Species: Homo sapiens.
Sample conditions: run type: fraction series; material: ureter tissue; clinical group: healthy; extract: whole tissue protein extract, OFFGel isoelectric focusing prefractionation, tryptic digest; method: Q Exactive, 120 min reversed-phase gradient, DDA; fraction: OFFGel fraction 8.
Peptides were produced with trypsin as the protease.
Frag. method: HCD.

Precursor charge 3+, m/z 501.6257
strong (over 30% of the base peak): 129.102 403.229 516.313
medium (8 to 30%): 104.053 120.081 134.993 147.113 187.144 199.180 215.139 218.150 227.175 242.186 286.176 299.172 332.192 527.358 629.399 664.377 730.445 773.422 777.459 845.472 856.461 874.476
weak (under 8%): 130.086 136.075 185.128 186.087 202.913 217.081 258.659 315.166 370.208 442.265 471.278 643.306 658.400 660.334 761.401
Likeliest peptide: LKTLAMDTILANAK [99%]
Chemical formula: C66H119N17O20S
Calculated mass: 1501.8538 Da
Error: +1.0 ppm
Share of listed intensity explained: 84%
Cleavages seen: 10 of 13
From protein: Glucosamine-6-phosphate deaminase 2 (GNPDA2, Q8TDQ7)
Protein positions: 159-172
Observed mass: 1501.855 Da
Residues the ladder does not order: L1-K2, T3-A5
Peak annotations:
imm M: 104.053
y1-H2O+: 129.102
y1-NH3+: 130.086
y1+: 147.113
int LA: 185.128
int AN: 186.087
int TL-CO: 187.144
int IL-CO: 199.180
int TL: 215.139
int DT: 217.081
y2+: 218.150
int IL: 227.175
b2+: 242.186
y5++: 258.659
int TLA: 286.176
int LAN: 299.172
y3-NH3+: 315.166
y3+: 332.192
int LANA: 370.208
y4+: 403.229
y5+: 516.313
b5+: 527.358
y6+: 629.399
b6+: 658.400
y7+: 730.445
b7+: 773.422
y8+: 845.472
b8-H2O+: 856.461
b8+: 874.476